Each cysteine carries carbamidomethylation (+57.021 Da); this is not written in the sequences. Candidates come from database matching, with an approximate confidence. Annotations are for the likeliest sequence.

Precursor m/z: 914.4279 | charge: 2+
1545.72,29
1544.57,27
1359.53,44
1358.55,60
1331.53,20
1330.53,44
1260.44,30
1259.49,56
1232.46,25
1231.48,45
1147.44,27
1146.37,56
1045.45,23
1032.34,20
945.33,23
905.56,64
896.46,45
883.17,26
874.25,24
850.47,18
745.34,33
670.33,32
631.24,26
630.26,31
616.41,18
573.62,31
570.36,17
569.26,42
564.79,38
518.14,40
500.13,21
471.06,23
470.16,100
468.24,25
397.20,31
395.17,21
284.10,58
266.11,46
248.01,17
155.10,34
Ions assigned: y1 +K(+8.01) (155.10), y2 +E (284.10), y4 +GE (470.16), y5 +V (569.26), b5 (630.26), b6 +D (745.34), b7 +E (874.25), b8 +A (945.33), b9 +S (1032.34), b10 +N (1146.37), b10++ (573.62), b11 +L (1259.49), b12 +V (1358.55), b14 +GE (1544.57), y2-H2O (266.11), y3-H2O (395.17), prec-H2O++ (905.56), y4 M+1 (471.06), y5 M+1 (570.36), b10 M+1 (1147.44), b11 M+1 (1260.44), b12 M+1 (1359.53), b14 M+1 (1545.72)
Peptide call: YQGR(+10.01)DDEASNLVGEEK(+8.01) 0.99
Molecular formula: C62[13C]12H116N16[15N]6O31
Calculated mass: 1826.8402 Da
Intensity explained: 64%
Bonds covered: 10 of 15
Protein match: Rho GTPase-activating protein 18 (ARHGAP18, Q8N392)
Position in protein: 201-216
Taxon: Homo sapiens
Observed mass: 1826.841 Da

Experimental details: Sample species: Homo sapiens. MS/MS acquired on Orbitrap Fusion. Fragments were measured at unit resolution, so match them within 0.5 m/z.